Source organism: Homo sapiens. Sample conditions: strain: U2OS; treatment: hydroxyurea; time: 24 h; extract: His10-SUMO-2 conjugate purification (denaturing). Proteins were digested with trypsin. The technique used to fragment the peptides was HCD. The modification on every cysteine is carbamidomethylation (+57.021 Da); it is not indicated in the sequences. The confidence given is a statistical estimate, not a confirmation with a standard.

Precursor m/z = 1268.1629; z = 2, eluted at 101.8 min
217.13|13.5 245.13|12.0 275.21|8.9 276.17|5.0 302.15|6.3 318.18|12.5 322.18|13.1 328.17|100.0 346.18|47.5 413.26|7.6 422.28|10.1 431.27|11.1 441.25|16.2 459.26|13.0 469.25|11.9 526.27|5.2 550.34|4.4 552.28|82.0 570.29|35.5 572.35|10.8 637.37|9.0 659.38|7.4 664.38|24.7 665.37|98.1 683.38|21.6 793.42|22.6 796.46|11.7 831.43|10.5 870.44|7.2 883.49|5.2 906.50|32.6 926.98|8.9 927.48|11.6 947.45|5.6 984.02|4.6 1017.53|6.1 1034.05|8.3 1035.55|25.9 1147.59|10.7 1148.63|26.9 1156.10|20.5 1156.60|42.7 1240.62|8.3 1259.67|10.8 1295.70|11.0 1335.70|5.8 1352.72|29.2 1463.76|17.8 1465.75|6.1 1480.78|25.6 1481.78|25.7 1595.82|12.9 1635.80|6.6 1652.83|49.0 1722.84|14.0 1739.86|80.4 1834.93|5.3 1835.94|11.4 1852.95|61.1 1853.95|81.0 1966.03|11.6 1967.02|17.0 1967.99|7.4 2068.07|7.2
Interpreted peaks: y2 (275.21); y3 (422.28); y4 (550.34); y5 (664.38); y6 (793.42); y7 (906.50); y8 (1035.55); y9 (1148.63); y10 (1295.70); y11 (1352.72); y12 (1480.78); y13 (1595.82); y14 (1652.83); y15 (1739.86); y15^2+ (870.44); y16 (1852.95); y16^2+ (926.98); y17 (1966.03); y18^2+ (1034.05); y20^2+ (1156.10); b3 (322.18); b4 (469.25); b5 (570.29); b6 (683.38); b7 (796.46); b8 (883.49); b12 (1240.62); y8-H2O (1017.53); y11-NH3 (1335.70); y12-NH3 (1463.76); y14-NH3 (1635.80); y15-NH3 (1722.84); y16-H2O (1834.93); y20-NH3^2+ (1147.59); b5-H2O (552.28); b6-H2O (665.37); b17-H2O (1853.95); b18-H2O (1967.99); a4 (441.25); int PF-CO (217.13); int PF (245.13); int FK (276.17); int GFL (318.18); int PFT-H2O (328.17); int PFT (346.18); int IPFT (459.26); int PFTIL (572.35); y16^2+ iso1 (927.48); y20^2+ iso1 (1156.60); y12 iso1 (1481.78); y16-H2O iso1 (1835.94); y17 iso1 (1967.02)
Proposed peptides:
#1 (pyro)-QIPFTILSGDQGFLELENQFKK: near certain, 99%
Modified residues: cyclisation to pyroglutamate on the N-terminus
Chemical formula: C118H179N27O35
Precursor mass error: +2.2 ppm
Share of listed intensity explained: 93%
Bonds covered: 19 of 21
Neutral mass: 2534.311 Da
Order taken from the database: Q1-I2